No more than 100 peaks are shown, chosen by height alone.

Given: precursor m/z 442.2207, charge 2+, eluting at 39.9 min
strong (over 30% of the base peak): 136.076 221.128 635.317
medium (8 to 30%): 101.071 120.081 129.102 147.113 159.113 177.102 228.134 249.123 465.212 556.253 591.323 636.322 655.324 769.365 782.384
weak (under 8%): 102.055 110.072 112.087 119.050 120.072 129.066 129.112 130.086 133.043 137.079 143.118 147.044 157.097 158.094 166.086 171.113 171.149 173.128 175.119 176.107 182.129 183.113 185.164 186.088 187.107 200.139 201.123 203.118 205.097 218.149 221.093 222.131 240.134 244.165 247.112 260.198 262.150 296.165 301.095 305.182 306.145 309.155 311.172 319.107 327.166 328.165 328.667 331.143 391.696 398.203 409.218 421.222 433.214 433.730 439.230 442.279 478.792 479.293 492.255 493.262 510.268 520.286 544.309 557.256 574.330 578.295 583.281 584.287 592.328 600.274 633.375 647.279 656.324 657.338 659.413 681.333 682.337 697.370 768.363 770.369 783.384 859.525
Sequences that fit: {"TFGLC(+57.02)SAK": 0.99}
Mods: carbamidomethylation on C5; Chemical formula: C38H62N10O12S; Order taken from the database: none
Peak labels:
120.081: imm. F
129.102: y1-H2O
130.086: y1-NH3
133.043: imm. C(cam)
143.118: int GL-CO
147.113: y1
171.113: int GL
177.102: int FG-CO
200.139: y2-H2O
201.123: y2-NH3
205.097: int FG
218.149: y2
221.128: a2
222.131: a2 isotope
249.123: b2
301.095: int C(+57.02)SA-H2O
305.182: y3
306.145: b3
309.155: y6-H2O 2+
319.107: int C(+57.02)SA
331.143: int GLC(+57.02)
391.696: y7 2+
433.214: p-H2O 2+
465.212: y4
578.295: y5
635.317: y6
636.322: y6 isotope
782.384: y7
783.384: y7 isotope

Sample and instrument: This one is from Marchantia polymorpha. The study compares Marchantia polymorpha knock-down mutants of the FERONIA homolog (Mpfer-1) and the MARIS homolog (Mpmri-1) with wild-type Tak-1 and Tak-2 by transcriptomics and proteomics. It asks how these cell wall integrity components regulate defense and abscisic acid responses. Sample conditions: run type: fraction series; material: thallus with rhizoids; pooled conditions: Tak-1, Tak-2, Mpfer-1, Mpmri-1; extract: strong cation exchange fractionation; fraction: SCX fraction 8. The digestion used trypsin. Note that the data were acquired on Q Exactive Plus with HCD fragmentation.